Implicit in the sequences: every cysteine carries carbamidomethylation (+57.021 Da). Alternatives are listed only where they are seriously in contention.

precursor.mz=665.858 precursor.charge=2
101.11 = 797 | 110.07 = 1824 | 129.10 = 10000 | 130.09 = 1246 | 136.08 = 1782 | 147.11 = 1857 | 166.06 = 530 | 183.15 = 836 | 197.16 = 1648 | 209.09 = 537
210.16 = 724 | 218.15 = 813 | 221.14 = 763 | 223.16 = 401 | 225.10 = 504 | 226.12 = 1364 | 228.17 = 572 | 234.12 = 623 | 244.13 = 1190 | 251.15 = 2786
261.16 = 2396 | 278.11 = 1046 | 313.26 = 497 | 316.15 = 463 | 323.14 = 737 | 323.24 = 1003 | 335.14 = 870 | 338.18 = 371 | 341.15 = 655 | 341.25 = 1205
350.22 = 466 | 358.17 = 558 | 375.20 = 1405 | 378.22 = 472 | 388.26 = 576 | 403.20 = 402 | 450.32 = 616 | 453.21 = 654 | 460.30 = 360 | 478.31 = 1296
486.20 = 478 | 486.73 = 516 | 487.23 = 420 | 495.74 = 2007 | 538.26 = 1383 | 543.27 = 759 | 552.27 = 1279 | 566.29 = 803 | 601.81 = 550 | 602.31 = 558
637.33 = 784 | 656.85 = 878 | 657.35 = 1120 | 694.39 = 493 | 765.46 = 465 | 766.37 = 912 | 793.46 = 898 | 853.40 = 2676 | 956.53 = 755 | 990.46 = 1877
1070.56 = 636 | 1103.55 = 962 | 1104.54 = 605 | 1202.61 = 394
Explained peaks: 147.11 (y1 +K), 261.16 (y2 +N), 375.20 (y3 +N), 538.26 (y4 +Y), 637.33 (y5 +V), 766.37 (y6 +E), 853.40 (y7 +S), 990.46 (y8 +H), 495.74 (y8 2+), 1103.55 (y9 +L), 552.27 (y9 2+), 1202.61 (y10 +V), 601.81 (y10 2+), 228.17 (b2 +KV), 341.25 (b3 +L), 478.31 (b4 +H), 694.39 (b6 +SE), 793.46 (b7 +V), 956.53 (b8 +Y), 1070.56 (b9 +N), 129.10 (y1-H2O), 130.09 (y1-NH3), 244.13 (y2-NH3), 358.17 (y3-NH3), 486.73 (y8-H2O 2+), 487.23 (y8-NH3 2+), 543.27 (y9-H2O 2+), 210.16 (b2-H2O), 323.24 (b3-H2O), 460.30 (b4-H2O), 101.11 (a1), 313.26 (a3), 450.32 (a4), 765.46 (a7), 656.85 (precursor-H2O 2+), 657.35 (precursor-NH3 2+), 223.16 (LH-CO internal), 225.10 (HS internal), 251.15 (LH internal), 278.11 (YN internal), 316.15 (SEV internal), 338.18 (LHS internal), 350.22 (VLH internal), 453.21 (HSEV internal), 110.07 (immonium H), 136.08 (immonium Y), 602.31 (y10 2+ isotope)
Best candidate: KVLHSEVYNNK
Confidence: high, 99%
Modifications: none
Molecular formula: C59H95N17O18
Monoisotopic mass: 1329.7041 Da
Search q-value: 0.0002
Species: Salmo salar
Precursor neutral mass: 1329.701 Da

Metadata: Sample species: Salmo salar. Sample conditions: material: blood serum. Digestion was done with trypsin. The peptide ions were fragmented by HCD; the mass spectrometer was Q Exactive.